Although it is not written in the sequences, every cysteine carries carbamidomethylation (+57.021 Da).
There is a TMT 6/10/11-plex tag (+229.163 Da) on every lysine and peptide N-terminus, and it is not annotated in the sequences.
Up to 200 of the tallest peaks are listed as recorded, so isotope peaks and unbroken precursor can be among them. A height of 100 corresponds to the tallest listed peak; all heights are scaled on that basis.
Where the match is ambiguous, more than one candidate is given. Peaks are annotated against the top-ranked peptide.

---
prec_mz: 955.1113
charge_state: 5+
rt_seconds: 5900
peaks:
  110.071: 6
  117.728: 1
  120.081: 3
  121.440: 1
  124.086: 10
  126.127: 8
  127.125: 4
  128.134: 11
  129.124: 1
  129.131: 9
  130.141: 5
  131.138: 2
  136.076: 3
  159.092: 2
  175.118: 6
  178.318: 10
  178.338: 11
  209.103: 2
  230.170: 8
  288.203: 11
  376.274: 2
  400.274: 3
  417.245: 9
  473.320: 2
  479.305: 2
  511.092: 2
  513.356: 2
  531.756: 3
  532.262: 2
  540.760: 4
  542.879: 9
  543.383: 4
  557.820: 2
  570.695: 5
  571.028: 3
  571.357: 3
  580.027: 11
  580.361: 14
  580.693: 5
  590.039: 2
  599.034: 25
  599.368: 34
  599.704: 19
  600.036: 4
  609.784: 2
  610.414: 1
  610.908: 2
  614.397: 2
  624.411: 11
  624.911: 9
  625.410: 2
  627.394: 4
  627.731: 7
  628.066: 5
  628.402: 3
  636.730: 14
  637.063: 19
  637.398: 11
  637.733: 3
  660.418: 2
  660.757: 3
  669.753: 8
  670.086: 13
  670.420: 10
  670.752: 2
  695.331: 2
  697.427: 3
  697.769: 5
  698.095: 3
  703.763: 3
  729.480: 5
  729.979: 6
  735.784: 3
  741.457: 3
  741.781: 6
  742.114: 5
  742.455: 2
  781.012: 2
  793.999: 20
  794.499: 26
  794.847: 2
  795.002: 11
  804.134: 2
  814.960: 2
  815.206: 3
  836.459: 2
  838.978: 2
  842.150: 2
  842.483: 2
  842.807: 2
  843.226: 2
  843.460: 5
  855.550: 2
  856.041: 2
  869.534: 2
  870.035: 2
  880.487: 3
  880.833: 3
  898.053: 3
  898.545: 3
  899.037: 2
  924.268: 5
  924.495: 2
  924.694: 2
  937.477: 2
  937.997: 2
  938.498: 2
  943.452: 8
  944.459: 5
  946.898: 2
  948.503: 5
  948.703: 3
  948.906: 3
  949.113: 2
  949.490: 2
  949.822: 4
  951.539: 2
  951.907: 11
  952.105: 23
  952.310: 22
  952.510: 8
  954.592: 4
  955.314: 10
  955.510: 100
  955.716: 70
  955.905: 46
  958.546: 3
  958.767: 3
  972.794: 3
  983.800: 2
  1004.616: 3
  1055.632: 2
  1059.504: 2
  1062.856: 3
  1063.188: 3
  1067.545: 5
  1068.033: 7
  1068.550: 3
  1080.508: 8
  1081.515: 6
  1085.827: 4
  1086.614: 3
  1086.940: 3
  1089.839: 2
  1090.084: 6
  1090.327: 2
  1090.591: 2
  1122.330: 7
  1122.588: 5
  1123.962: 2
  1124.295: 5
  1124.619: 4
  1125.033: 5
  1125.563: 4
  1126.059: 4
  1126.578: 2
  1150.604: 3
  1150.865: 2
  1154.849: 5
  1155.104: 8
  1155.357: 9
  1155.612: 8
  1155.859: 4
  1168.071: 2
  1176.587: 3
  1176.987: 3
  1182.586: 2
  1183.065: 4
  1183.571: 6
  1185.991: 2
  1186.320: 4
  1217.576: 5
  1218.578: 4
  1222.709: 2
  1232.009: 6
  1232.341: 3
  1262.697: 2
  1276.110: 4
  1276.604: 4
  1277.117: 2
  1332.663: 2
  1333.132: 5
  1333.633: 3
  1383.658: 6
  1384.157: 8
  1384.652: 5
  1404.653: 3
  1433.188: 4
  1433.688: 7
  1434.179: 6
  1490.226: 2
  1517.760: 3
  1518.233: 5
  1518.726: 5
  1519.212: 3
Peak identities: b(10)^2+i = 794.499, b(10)^2 = 793.999, b(14)^3+i = 670.086, b(7)^2 = 624.411, reporter ion = 128.134, b(10)^2+2i = 795.002, y(2) = 288.203, b(14)^3+2i = 670.420, reporter ion = 129.131, y(3) = 417.245, b(7)^2+i = 624.911, b(6)^2 = 542.879, reporter ion = 126.127, y(7) = 943.452, b(14)^3 = 669.753, intact tag = 230.170, y(8) = 1080.508, b(9)^2+i = 729.979, H immonium = 110.071, y(1) = 175.118, y(8)+i = 1081.515, b(9)^2 = 729.480, reporter ion = 130.141, y(7)+i = 944.459, y(14)^2 = 1067.545, y(9) = 1217.576, b(6)^2+i = 543.383, reporter ion = 127.125, y(9)+i = 1218.578, y(8)^2 = 540.760, Y immonium = 136.076, b(16)^3 = 741.457, y(8)-18^2 = 531.756, F immonium = 120.081, b(2) = 400.274, y(16)^2 = 1182.586, reporter ion = 131.138, W immonium = 159.092, b(14)^3+3i = 670.752, b(3) = 513.356, b(7)^2+2i = 625.410, y(5) = 695.331, b(4) = 614.397, y(8)-18^2+i = 532.262
Best hit: GILTLKYPIEHGIITNWDDMEKIWHHTFYN[+0.9840]ELR (prob. 95%)
Molecular formula: C214[13C]12H339N50[15N]3O58S; Theoretical neutral mass: 4770.5241 Da; Error: -0.8 ppm; Share of listed intensity explained: 24%; Bond coverage: 18 of 32; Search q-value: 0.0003; Neutral mass: 4770.520 Da; Order not shown by the fragments: G1-I2, L5-K6, P8-I9, H11-I14, T15-N16, M20-W24, T27-F28, Y29-N30

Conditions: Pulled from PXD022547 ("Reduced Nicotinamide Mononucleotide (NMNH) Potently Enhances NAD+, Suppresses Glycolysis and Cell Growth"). The sample is from Homo sapiens. The sample: material: cultured cells. Digestion of the proteins employed trypsin. Note that the data were acquired on Orbitrap Fusion Lumos with HCD fragmentation.